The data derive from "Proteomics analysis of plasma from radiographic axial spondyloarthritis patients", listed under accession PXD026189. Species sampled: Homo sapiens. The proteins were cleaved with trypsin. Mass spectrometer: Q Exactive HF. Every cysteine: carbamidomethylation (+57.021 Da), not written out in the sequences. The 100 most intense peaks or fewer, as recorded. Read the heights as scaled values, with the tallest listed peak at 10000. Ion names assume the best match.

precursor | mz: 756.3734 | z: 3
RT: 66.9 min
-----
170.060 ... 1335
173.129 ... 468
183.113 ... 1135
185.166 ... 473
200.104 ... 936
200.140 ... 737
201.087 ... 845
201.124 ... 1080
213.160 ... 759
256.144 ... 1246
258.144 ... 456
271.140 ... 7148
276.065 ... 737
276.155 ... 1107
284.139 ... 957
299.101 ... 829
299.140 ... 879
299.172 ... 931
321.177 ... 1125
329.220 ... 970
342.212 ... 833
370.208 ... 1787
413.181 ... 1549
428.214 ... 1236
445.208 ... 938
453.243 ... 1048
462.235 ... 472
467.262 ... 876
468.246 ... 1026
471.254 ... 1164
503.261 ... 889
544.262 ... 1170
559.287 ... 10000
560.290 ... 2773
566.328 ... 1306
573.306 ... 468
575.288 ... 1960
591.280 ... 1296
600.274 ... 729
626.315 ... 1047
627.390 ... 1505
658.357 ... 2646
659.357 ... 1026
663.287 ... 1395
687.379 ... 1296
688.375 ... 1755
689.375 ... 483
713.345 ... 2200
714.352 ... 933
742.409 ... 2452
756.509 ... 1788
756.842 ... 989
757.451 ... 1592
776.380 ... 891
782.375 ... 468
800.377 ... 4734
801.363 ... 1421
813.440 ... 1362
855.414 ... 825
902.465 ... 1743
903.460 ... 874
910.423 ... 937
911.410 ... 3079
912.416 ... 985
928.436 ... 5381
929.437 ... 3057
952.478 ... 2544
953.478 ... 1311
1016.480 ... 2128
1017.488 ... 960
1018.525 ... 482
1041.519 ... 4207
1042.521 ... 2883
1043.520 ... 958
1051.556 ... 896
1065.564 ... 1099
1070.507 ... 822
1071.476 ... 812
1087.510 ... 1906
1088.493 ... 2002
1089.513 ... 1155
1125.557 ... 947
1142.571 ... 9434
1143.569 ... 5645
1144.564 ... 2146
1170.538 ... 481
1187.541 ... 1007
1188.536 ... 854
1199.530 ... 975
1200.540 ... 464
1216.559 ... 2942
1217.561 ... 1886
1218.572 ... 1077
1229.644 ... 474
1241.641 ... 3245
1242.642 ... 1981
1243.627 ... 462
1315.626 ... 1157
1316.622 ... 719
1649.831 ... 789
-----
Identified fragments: nothing assigned
Best match: unassigned
Observed mass: 2266.098 Da